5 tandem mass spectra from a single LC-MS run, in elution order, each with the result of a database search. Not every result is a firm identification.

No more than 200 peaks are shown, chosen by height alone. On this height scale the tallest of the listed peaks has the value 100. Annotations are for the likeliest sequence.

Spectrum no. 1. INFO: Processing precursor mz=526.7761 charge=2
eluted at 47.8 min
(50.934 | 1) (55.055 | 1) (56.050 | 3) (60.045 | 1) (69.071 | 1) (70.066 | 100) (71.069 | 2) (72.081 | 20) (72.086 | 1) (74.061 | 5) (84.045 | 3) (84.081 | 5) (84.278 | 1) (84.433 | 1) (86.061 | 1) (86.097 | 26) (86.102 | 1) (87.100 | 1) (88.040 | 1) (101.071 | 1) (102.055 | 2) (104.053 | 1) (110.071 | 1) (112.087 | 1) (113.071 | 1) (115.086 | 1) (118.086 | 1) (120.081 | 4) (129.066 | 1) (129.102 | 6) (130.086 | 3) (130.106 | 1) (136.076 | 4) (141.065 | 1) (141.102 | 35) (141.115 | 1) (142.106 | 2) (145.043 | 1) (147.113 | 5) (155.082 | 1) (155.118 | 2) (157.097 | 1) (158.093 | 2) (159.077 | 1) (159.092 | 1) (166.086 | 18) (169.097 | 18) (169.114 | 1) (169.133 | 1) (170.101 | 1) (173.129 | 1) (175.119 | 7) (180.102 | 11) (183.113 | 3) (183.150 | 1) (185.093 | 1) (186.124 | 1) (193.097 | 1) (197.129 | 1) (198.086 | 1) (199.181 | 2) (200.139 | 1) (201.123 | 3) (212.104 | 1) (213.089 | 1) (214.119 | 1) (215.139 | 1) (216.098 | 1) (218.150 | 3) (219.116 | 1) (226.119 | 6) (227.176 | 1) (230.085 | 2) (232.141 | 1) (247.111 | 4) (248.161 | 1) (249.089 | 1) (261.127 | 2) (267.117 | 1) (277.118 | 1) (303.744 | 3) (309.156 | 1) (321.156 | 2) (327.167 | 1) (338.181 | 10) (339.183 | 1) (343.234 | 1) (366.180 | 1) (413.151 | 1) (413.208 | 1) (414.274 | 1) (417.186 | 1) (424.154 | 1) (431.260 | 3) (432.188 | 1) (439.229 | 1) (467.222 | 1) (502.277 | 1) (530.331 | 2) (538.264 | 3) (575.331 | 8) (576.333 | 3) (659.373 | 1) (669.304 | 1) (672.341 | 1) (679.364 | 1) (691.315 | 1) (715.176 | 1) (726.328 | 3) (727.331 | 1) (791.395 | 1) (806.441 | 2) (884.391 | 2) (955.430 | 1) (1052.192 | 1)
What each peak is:
147.11: y_1 +K
218.15: y_2 +A
431.26: y_5 +GGV
530.33: y_6 +V
659.37: y_7 +E
806.44: y_8 +F
247.11: b_2 +VM[Oxidation]
129.10: y_1-H2O
130.09: y_1-NH3
200.14: y_2-H2O
201.12: y_2-NH3
183.11: b_2-CH4SO
219.12: a_2
72.08: immonium V
84.05: immonium E-H2O
84.08: immonium K-NH3
102.06: immonium E
104.05: immonium M
120.08: immonium F
130.11: y_1-H2O isotope
Top candidate: VM[Oxidation]FEVGGVAK, very likely, 90%
Elemental formula: C47H77N11O14S | Protein: Large ribosomal subunit protein uL16 (rplP, A0A3F3H0A0) | Protein positions: 102-111 | Organism: Fructobacillus tropaeoli

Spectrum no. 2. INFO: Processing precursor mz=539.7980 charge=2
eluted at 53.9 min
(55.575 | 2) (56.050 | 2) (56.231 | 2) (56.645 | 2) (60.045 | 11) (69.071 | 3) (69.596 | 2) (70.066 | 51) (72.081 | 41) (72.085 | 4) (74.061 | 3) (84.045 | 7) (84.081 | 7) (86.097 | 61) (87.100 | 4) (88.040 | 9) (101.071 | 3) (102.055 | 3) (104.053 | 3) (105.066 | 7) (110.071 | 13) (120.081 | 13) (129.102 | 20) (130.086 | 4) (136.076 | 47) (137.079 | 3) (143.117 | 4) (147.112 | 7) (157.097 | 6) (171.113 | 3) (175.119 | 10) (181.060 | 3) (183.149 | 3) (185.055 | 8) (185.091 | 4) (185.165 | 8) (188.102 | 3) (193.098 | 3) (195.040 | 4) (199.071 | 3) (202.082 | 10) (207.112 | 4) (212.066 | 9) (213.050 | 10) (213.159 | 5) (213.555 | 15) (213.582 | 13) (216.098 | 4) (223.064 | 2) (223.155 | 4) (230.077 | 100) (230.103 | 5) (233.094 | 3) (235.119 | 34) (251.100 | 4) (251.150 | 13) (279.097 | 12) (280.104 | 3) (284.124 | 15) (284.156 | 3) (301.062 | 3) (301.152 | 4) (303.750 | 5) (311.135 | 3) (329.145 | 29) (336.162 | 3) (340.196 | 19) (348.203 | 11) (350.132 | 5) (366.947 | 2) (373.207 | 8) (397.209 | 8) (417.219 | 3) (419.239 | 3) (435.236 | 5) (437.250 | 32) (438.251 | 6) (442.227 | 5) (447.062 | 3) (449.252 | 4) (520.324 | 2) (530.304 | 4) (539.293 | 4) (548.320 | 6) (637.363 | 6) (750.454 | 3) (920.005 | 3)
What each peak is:
340.20: y_3 +HIA
437.25: y_4 +P
637.36: y_6 +VT
750.45: y_7 +L
230.08: b_2 +DN
329.15: b_3 +V
442.23: b_4 +L
419.24: y_4-H2O
212.07: b_2-H2O
213.05: b_2-NH3
311.14: b_3-H2O
88.04: a_1
202.08: a_2
301.15: a_3
185.17: int(VL-CO)
213.16: int(VL)
223.16: int(HI-CO)
235.12: int(PH)
251.15: int(HI)
348.20: int(PHI)
435.24: int(VTPH)
449.25: int(TPHI)
70.07: immonium P
72.08: immonium V
74.06: immonium T
86.10: immonium L/I
110.07: immonium H
87.10: immonium L/I isotope
438.25: y_4 isotope
Top candidate: DNVLVTPHIA, very likely, 95%
Elemental formula: C48H79N13O15 | Protein: D-lactate dehydrogenase (FTRO_0060350, A0A3F3HFV6) | Protein positions: 289-298 | Organism: Fructobacillus tropaeoli

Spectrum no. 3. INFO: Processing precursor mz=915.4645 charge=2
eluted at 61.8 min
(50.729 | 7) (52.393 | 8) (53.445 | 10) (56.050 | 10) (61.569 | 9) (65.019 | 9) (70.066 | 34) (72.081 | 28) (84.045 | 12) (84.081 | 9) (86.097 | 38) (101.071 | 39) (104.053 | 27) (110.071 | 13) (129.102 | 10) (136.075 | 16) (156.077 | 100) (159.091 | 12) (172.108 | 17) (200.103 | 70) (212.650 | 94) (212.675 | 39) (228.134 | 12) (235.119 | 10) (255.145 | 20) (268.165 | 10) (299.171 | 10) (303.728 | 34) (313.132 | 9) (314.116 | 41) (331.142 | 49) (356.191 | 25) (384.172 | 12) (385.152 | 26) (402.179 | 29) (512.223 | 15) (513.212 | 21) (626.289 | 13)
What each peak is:
156.08: y_1 +H
255.15: y_2 +V
356.19: y_3 +T
200.10: b_2 +QA
331.14: b_3 +M
402.18: b_4 +A
313.13: b_3-H2O
314.12: b_3-NH3
384.17: b_4-H2O
385.15: b_4-NH3
512.22: b_5-H2O
513.21: b_5-NH3
626.29: b_6-NH3
101.07: a_1
172.11: a_2
299.17: int(QIG)
72.08: immonium V
84.05: immonium Q-NH3
86.10: immonium L/I
104.05: immonium M
110.07: immonium H
136.08: immonium Y
Top candidate: QAMAQIGQLGVDYVTVH, very likely, 90%
Elemental formula: C80H128N22O25S | Protein: Orotidine 5'-phosphate decarboxylase (pyrF, A0A3F3GZI9) | Protein positions: 72-88 | Organism: Fructobacillus tropaeoli

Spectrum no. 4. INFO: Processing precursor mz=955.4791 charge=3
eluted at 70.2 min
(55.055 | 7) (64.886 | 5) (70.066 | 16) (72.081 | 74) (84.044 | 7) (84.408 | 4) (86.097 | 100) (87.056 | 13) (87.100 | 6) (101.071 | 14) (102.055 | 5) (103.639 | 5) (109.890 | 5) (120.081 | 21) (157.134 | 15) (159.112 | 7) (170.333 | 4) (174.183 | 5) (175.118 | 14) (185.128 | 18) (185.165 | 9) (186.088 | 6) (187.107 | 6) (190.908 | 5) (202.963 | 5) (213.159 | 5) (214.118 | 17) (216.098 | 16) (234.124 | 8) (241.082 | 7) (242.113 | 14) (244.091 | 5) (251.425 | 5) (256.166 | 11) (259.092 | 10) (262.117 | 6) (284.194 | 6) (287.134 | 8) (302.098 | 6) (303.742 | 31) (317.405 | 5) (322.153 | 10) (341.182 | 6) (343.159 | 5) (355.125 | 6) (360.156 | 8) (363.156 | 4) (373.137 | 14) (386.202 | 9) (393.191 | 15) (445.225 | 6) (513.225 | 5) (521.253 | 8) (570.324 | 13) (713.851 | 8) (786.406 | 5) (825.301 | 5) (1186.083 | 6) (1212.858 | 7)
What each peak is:
175.12: y_1 +R
322.15: y_2 +M[Oxidation]
393.19: y_3 +A
521.25: y_4 +Q
185.13: b_2 +AI
256.17: b_3 +A
570.32: b_6 +SQV
157.13: a_2
185.17: int(VI-CO)
213.16: int(VI)
214.12: int(VN)
216.10: int(SQ)
234.12: int(NF-CO)
241.08: int(EE-H2O)
244.09: int(GDA)
259.09: int(EE)
262.12: int(NF)
284.19: int(AVI)
287.13: int(ASQ)
302.10: int(EGD)
343.16: int(GDAV)
373.14: int(EGDA)
386.20: int(ASQV)
72.08: immonium V
84.04: immonium E-H2O
86.10: immonium L/I
87.06: immonium N
101.07: immonium Q
102.06: immonium E
120.08: immonium F
87.10: immonium L/I isotope
Top candidate: AIASQVIEGDAVIVNFSQLEEEQAM[Oxidation]R as its M+1 isotope, likely, 80% / something unlisted, long shot, 20%

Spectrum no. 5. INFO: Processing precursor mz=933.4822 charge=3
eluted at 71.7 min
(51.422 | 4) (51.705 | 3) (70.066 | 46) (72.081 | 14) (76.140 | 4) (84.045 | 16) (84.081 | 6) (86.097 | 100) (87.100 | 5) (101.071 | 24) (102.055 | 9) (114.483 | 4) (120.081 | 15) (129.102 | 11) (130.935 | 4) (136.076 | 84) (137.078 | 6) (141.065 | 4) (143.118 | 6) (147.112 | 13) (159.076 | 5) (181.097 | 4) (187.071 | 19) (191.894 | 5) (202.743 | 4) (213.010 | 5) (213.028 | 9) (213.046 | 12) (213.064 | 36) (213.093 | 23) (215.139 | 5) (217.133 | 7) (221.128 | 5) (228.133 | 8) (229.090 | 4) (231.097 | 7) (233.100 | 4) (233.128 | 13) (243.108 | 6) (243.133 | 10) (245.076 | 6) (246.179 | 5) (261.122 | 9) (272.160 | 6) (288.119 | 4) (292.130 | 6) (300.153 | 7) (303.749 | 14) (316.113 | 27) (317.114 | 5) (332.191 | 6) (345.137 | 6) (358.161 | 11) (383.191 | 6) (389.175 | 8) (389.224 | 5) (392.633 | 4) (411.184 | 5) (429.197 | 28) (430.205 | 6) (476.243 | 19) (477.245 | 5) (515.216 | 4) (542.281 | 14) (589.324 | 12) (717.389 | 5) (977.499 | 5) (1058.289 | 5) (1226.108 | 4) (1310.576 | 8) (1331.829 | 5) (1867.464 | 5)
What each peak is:
147.11: y_1 +K
332.19: y_3 +GQ
476.24: y_5 +SG
589.32: y_6 +L
717.39: y_7 +Q
977.50: y_9 +PY
187.07: b_2 +AD
316.11: b_3 +E
429.20: b_4 +L
542.28: b_5 +L
129.10: y_1-H2O
411.18: b_4-H2O
159.08: a_2
288.12: a_3
215.14: int(TL)
233.13: int(YP-CO)
243.11: int(GGQ)
243.13: int(EL)
245.08: int(DE)
261.12: int(YP)
272.16: int(TLG)
292.13: int(YQ)
300.15: int(ADL)
345.14: int(TDQ)
358.16: int(DEL)
70.07: immonium P
84.05: immonium E-H2O
84.08: immonium K-NH3
86.10: immonium L/I
101.07: immonium Q
102.06: immonium E
136.08: immonium Y
87.10: immonium L/I isotope
137.08: immonium Y isotope
317.11: b_3 isotope
477.25: y_5 isotope
Top candidate: ADELLSTLGLTDQADLYPYQLSGGQK as its M+2 isotope, very likely, 85% / something unlisted, long shot, 15%
Elemental formula: C123H194N30O44 | Protein: ATPase component (GlnQ) (FTRO_0013710, A0A3F3GZ43) | Protein positions: 114-139 | Organism: Fructobacillus tropaeoli

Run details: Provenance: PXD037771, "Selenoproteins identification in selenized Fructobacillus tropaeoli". Species of origin: Fructobacillus tropaeoli. The study examines how the lactic acid bacterium Fructobacillus tropaeoli CRL 2034 makes selenoproteins. Cells were grown with 0 or 5 ppm selenium, and their cell-free extracts were separated by size-exclusion chromatography with selenium detection by ICP-MS. The main selenium peak was then digested and analysed by shotgun proteomics. Proteins were proteolysed with trypsin. Fragment spectra were generated by HCD and measured on Q Exactive HF.